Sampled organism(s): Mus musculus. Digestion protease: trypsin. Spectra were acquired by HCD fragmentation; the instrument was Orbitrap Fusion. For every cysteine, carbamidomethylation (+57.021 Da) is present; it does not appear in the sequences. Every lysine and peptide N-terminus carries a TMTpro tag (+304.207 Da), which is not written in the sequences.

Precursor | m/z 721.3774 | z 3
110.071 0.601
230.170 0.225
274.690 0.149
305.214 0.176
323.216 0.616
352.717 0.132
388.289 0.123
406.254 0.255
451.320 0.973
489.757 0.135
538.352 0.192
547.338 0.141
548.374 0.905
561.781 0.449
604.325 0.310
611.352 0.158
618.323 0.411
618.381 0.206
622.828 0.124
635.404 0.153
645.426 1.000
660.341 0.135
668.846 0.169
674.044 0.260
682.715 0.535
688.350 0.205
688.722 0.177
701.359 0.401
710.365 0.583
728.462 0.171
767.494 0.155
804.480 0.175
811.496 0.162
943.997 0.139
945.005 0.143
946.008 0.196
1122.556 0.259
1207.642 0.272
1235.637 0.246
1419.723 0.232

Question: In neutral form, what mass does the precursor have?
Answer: Using (m/z − 1.00728) × 3, the mass is 2161.110 Da.

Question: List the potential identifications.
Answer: RQEMESGITT[Phospho]PPK (confidence 99%)

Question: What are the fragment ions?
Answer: 451.32 y(1), 548.37 y(2), 274.69 y(2)(2+), 645.43 y(3), 323.22 y(3)(2+), 489.76 b(5)(2+), 1122.56 b(7), 561.78 b(7)(2+), 1235.64 b(8), 618.32 b(8)(2+), 668.85 b(9)(2+), 728.46 y(4)-H3PO4, 1419.72 b(10)-H3PO4, 710.37 b(10)-H3PO4(2+), 1207.64 a(8), 688.72 p-H3PO4(3+), 305.21 intact tag

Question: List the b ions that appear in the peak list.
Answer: b5, b7, b8 and b9.

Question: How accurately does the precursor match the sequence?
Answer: From the calculated m/z, 721.3773, an error of +0.2 ppm follows.

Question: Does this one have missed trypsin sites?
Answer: 1, after R1.